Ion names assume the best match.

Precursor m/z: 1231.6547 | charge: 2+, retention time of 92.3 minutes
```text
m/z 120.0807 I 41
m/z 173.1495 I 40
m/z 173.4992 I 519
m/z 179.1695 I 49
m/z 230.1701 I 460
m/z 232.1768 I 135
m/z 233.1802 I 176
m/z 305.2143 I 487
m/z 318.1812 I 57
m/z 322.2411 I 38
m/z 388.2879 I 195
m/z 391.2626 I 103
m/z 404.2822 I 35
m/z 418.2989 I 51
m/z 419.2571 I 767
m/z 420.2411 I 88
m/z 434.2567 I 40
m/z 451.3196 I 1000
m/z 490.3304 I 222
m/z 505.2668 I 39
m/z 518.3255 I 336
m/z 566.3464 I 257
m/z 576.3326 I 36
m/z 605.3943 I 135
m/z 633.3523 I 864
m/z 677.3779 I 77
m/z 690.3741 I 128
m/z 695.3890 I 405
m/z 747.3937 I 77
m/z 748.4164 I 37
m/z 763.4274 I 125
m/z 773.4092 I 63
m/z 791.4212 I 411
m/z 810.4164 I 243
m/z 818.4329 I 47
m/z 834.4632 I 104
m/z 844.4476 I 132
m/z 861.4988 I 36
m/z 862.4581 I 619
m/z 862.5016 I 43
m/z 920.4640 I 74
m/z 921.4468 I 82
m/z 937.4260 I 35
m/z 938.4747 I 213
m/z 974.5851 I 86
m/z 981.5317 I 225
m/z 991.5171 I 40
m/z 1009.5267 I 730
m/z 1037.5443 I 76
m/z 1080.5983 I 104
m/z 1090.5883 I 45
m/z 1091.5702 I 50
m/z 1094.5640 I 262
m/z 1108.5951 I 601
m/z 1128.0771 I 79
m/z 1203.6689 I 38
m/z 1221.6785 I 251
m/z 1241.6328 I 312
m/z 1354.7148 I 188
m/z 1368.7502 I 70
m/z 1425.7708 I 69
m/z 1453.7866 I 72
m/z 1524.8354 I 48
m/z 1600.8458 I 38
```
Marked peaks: 451.3196 -> y1 +K[TMTpro], 566.3464 -> y2 +D, 695.3890 -> y3 +E, 810.4164 -> y4 +D, 938.4747 -> y5 +Q, 1037.5443 -> y6 +V, 1094.5640 -> y7 +G, 1241.6328 -> y8 +F, 1354.7148 -> y9 +I, 1453.7866 -> y10 +V, 1600.8458 -> y11 +F, 419.2571 -> b1 +[TMTpro]-N, 518.3255 -> b2 +V, 633.3523 -> b3 +D, 690.3741 -> b4 +G, 791.4212 -> b5 +T, 862.4581 -> b6 +A, 1009.5267 -> b7 +F, 1108.5951 -> b8 +V, 1221.6785 -> b9 +I, 1368.7502 -> b10 +F, 1425.7708 -> b11 +G, 1524.8354 -> b12 +V, 677.3779 -> y3-H2O, 920.4640 -> y5-H2O, 921.4468 -> y5-NH3, 773.4092 -> b5-H2O, 844.4476 -> b6-H2O, 991.5171 -> b7-H2O, 1090.5883 -> b8-H2O, 1091.5702 -> b8-NH3, 1203.6689 -> b9-H2O, 391.2626 -> a1, 490.3304 -> a2, 763.4274 -> a5, 834.4632 -> a6, 981.5317 -> a7, 1080.5983 -> a8, 318.1812 -> int AFV, 120.0807 -> Imm-F, 305.2143 -> whole tag
Peptide: [TMTpro]-NVDGTAFVIFGVQDEDK[TMTpro]
ID confidence: firm, 99%
Also possible: none in contention
PTMs: a TMTpro tag on the N-terminus and a TMTpro tag on K17
Molecular formula: C98[13C]14H174N22[15N]4O35
Calculated monoisotopic mass: 2461.2986 Da
Precursor error: -1.5 ppm
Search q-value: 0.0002
Order not fixed by the main ion series: none

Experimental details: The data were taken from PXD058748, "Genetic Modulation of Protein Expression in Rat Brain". The material is from Rattus norvegicus. The sample: material: whole brain. The peptides come from proteins digested with trypsin. Precursors were fragmented using HCD; instrument: Orbitrap Fusion.